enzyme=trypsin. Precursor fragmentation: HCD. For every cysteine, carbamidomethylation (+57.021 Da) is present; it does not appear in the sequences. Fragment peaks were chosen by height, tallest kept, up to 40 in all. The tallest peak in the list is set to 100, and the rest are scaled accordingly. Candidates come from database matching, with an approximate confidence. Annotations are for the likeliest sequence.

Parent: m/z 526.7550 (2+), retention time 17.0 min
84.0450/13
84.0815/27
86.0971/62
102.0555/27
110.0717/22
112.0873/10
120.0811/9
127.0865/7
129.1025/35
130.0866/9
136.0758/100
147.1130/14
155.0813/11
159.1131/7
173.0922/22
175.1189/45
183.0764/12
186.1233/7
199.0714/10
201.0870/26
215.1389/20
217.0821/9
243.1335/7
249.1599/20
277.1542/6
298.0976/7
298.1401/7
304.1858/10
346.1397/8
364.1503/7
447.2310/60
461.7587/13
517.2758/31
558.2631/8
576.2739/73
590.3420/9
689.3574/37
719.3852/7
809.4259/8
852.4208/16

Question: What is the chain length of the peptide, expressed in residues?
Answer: 9 residues.

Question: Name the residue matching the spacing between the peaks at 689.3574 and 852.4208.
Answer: Delta = 163.0634; match: tyrosine (Y) (residue mass 163.0633).

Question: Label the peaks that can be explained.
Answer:
175.12: y1
447.23: y4
576.27: y5
689.36: y6
852.42: y7
201.09: b2
364.15: b3
558.26: y5-H2O
183.08: b2-H2O
346.14: b3-H2O
102.06: a1
173.09: a2
215.14: int(LE-CO)
243.13: int(LE)
249.16: int(YL-CO)
277.15: int(YL)
84.05: Imm-E-H2O
86.10: Imm-L/I
112.09: Imm-R-NH3
136.08: Imm-Y

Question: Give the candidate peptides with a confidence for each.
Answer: EAYLEGQSR, probability 99%